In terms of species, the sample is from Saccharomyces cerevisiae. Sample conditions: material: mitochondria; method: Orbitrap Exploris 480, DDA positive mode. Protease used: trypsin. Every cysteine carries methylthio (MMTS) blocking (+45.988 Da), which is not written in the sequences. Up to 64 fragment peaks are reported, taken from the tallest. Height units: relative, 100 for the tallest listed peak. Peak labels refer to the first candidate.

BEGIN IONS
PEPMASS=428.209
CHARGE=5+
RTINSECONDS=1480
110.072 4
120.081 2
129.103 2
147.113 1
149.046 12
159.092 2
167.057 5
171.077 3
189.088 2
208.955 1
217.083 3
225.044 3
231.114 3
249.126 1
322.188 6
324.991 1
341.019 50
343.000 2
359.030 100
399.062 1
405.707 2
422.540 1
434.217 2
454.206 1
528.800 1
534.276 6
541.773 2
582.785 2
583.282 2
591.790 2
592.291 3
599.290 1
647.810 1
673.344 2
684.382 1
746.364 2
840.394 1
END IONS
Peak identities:
H immonium: 110.072
F immonium: 120.081
y1-H2O+: 129.103
y1+: 147.113
W immonium: 159.092
a2+: 249.126
y9++: 541.773
y15+++: 583.282
y10++: 599.290
y11++: 647.810
y5+: 684.382
Best match: EFISTHQPDSSSHLTHWK (very likely)
Modified residues: none
Molecular formula: C95H137N27O30
Matched intensity: 8%
Bond coverage: 6 of 17
Source protein: Sigma-like sequence protein 1, mitochondrial (SLS1, P42900)
Organism: Saccharomyces cerevisiae
Precursor neutral mass: 2136.009 Da
Residues the ladder does not order: E1-I3, S4-Q7, S10-H13, L14-W17